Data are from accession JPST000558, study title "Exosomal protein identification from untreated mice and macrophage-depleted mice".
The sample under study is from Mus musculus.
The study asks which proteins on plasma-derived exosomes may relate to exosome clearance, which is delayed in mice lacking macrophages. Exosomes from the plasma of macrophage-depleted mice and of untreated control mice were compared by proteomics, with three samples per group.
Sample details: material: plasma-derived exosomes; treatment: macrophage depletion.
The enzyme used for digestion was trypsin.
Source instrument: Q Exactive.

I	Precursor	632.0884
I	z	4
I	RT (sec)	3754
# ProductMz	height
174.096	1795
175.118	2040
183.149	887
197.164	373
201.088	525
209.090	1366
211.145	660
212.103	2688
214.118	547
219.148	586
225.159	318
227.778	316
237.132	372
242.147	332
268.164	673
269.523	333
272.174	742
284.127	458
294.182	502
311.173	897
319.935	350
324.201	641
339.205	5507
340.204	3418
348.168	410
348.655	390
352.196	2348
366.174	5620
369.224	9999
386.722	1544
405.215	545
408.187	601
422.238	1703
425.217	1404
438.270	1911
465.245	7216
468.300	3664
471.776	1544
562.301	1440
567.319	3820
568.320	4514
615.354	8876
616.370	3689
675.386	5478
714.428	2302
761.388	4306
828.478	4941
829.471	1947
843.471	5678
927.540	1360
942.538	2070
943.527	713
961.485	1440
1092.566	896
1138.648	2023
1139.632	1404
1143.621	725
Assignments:
m/z 369.224: y3
m/z 615.354: y5
m/z 465.245: b4
m/z 843.471: b8
m/z 366.174: b3
m/z 675.386: b6
m/z 828.478: y7
m/z 468.300: y4
m/z 212.103: int. NP
m/z 352.196: y3-NH3
m/z 714.428: y6
m/z 942.538: b9
m/z 175.118: y1
m/z 1138.648: y10
m/z 422.238: b8++
m/z 386.722: b7++
m/z 471.776: b9++
m/z 562.301: b5
m/z 425.217: int. NPNV
m/z 927.540: y8
m/z 311.173: int. PNV
m/z 183.149: int. PI-CO
m/z 272.174: y2
m/z 268.164: int. PAV
m/z 211.145: int. PI
m/z 214.118: int. NV
m/z 201.088: int. AE
m/z 294.182: int. VPP
m/z 348.168: b3-H2O
m/z 237.132: int. HV
Proposed peptide: DLHVPIPAVAEMNPNVNVFVPPR, probability 99%
Calculated mass: 2524.3260 Da; Precursor mass error: -0.6 ppm; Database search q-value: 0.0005; Species: Mus musculus; Precursor neutral mass: 2524.324 Da